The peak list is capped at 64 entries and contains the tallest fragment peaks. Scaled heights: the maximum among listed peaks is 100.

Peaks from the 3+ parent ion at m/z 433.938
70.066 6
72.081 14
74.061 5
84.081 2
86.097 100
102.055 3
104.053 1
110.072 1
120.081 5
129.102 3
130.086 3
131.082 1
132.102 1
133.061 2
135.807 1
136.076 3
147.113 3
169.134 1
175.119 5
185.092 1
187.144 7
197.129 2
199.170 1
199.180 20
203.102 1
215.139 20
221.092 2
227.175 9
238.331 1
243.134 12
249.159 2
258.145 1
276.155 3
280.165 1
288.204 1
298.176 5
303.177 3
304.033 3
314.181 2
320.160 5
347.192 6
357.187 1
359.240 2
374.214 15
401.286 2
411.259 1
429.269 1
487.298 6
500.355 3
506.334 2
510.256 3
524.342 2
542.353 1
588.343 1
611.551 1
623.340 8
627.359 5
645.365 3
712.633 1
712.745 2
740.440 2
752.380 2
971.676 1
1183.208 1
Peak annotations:
- 175.119: y1
- 303.177: y2
- 374.214: y3
- 487.298: y4
- 588.343: y5
- 645.365: y6
- 227.175: b2
- 542.353: b5
- 357.187: y3-NH3
- 627.359: y6-H2O
- 314.181: y6-H2O++
- 740.440: y7-H2O
- 524.342: b5-H2O
- 199.180: a2
- 185.092: internal TT-H2O
- 187.144: internal LT-CO
- 197.129: internal LT-H2O
- 203.102: internal TT
- 215.139: internal LT
- 429.269: internal ILTT
- 74.061: immonium T
- 86.097: immonium L/I
Peptide matches:
* LILTTLGTLAQR, 99%
Cleavages seen: 8 of 11
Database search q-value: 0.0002
Protein: Urease (URE1, O13465)
Residues whose order the peaks leave open: L3-T5

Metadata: The sample material stems from Cryptococcus neoformans VNI. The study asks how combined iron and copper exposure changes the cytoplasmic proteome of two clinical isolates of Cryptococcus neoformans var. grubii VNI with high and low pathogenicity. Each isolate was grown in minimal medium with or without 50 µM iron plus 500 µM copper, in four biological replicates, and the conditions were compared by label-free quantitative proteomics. Recorded for this sample: strain: clinical isolate 2807 (VNI); material: cytoplasmic protein extract of yeast cells; medium: minimal medium. The proteins underwent trypsin digestion. Acquisition was done on Q Exactive HF.